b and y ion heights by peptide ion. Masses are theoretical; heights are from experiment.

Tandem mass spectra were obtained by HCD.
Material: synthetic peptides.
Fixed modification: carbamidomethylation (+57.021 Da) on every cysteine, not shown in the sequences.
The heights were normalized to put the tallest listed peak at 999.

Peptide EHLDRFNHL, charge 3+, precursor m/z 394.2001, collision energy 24
132.102	260	y1
267.109	190	b2
269.161	90	y2
326.164	20	b5++
343.690	120	y5++
380.193	20	b3
401.204	420	y6++
456.720	90	b7++
457.746	999	y7++
525.249	250	b8++
526.275	150	y8++
530.272	50	y4
801.400	20	y6
912.432	90	b7

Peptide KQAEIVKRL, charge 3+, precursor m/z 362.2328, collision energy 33
208.653	10	y3++
257.161	40	b2
258.187	110	y4++
288.203	190	y2
314.729	100	y5++
328.198	60	b3
379.250	50	y6++
414.769	100	y7++
416.298	999	y3
457.241	130	b4
478.798	30	y8++
515.366	909	y4
570.325	50	b5
628.450	220	y5
757.493	140	y6
828.530	60	y7

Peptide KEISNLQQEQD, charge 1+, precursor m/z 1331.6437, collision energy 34
258.145	160	b2
262.103	130	y2
371.229	310	b3
458.261	170	b4
519.205	180	y4
572.304	410	b5
647.263	160	y5
685.388	999	b6
760.347	90	y6
813.446	879	b7
941.505	549	b8
961.422	60	y8
1070.548	549	b9
1074.506	40	y9
1198.606	310	b10

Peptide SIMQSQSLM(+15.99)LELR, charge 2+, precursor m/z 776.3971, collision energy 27
175.119	220	y1
201.123	549	b2
288.203	230	y2
332.164	160	b3
417.246	170	y3
460.222	110	b4
530.330	150	y4
546.790	50	y9++
547.254	100	b5
610.819	150	y10++
676.339	420	y11++
677.365	210	y5
790.449	200	y6
877.481	609	y7
1005.540	350	y8
1092.572	999	y9
1220.630	380	y10
1351.671	200	y11

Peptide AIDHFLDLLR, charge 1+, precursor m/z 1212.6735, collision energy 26
175.119	40	y1
288.203	20	y2
401.287	360	y3
437.214	20	b4
516.314	20	y4
584.283	30	b5
697.367	40	b6
776.466	20	y6
812.394	50	b7
913.525	999	y7
925.478	90	b8
1038.562	130	b9

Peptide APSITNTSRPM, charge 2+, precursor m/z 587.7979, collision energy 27
169.097	180	b2
247.111	190	y2
256.129	210	b3
369.213	120	b4
403.212	30	y3
403.695	10	y7++
464.746	60	b9++
470.261	70	b5
490.244	140	y4
513.272	10	b10++
552.279	849	y10++
584.304	30	b6
591.292	180	y5
705.335	350	y6
806.383	999	y7
919.467	220	y8
928.485	130	b9
1006.499	629	y9
1103.551	20	y10

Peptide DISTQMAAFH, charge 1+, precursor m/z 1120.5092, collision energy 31
156.077	999	y1
229.118	220	b2
303.145	719	y2
316.150	150	b3
374.182	579	y3
417.198	60	b4
445.219	549	y4
545.257	250	b5
576.260	340	y5
676.297	290	b6
704.318	70	y6
747.334	280	b7
805.366	90	y7
818.371	240	b8
892.398	120	y8
965.440	80	b9
1005.482	40	y9

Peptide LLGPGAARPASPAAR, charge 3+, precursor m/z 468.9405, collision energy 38
175.119	180	y1
227.175	80	b2
284.197	10	b3
335.188	20	y7++
413.238	10	y8++
414.246	50	y4
448.757	40	y9++
484.275	70	y10++
501.278	30	y5
512.786	450	y11++
561.312	190	y12++
572.315	50	y6
589.823	999	y13++
646.365	220	y14++
669.368	310	y7

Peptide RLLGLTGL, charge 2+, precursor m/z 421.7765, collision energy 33
132.102	829	y1
189.123	999	y2
270.192	80	b2
290.171	180	y3
327.719	50	b6++
356.229	10	b7++
383.277	160	b3
440.298	939	b4
553.382	849	b5
654.430	579	b6
711.451	659	b7

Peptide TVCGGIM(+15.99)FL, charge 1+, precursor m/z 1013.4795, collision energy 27
279.170	30	y2
361.154	60	b3
418.175	30	b4
426.206	769	y3
475.197	180	b5
539.290	160	y4
588.281	370	b6
596.311	70	y5
653.333	290	y6
735.316	440	b7
813.363	999	y7
882.385	300	b8